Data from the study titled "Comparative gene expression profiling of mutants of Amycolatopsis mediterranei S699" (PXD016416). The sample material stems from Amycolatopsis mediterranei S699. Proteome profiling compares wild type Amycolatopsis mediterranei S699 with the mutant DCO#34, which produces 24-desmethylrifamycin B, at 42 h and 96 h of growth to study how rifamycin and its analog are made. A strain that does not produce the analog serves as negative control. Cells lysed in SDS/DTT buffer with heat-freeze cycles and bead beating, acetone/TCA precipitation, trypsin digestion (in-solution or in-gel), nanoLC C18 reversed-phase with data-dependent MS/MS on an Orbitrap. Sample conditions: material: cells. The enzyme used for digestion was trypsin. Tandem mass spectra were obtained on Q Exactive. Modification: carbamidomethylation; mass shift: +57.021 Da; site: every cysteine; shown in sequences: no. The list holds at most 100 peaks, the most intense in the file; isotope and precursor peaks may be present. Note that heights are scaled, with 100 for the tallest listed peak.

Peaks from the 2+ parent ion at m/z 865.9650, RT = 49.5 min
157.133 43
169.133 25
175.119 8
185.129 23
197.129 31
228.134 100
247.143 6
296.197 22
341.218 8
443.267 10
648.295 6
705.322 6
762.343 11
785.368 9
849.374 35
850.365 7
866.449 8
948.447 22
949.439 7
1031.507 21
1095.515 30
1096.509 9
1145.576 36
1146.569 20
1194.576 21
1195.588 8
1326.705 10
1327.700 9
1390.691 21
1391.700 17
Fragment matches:
mz,ion
169.133,internal PV-CO
197.129,internal PV
228.134,b2+
247.143,internal VF
296.197,internal PVV
341.218,b3+
443.267,internal PVVF
648.295,y6+
705.322,y7+
762.343,y8+
849.374,y9+
948.447,y10+
1031.507,y11-CH4SO+
1095.515,y11+
1096.509,y11+ isotope
1194.576,y12+
1195.588,y12+ isotope
1326.705,y14-CH4SO+
1327.700,y14-CH4SO+ isotope
1390.691,y14+
1391.700,y14+ isotope
Sequences that fit:
1. LNIPVVFVSGGPM(ox)EAGK (99%)
PTMs: oxidation on M13
Formula: C78H127N19O23S
Share of listed intensity explained: 73%
Bonds covered: 9 of 16
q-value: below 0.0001
Protein match: Dihydroxy-acid dehydratase (ilvD, A0A9R0U763)
Organism: Amycolatopsis mediterranei
Precursor neutral mass: 1729.915 Da
Order taken from the database: L1-N2, P4-V5, P12-K17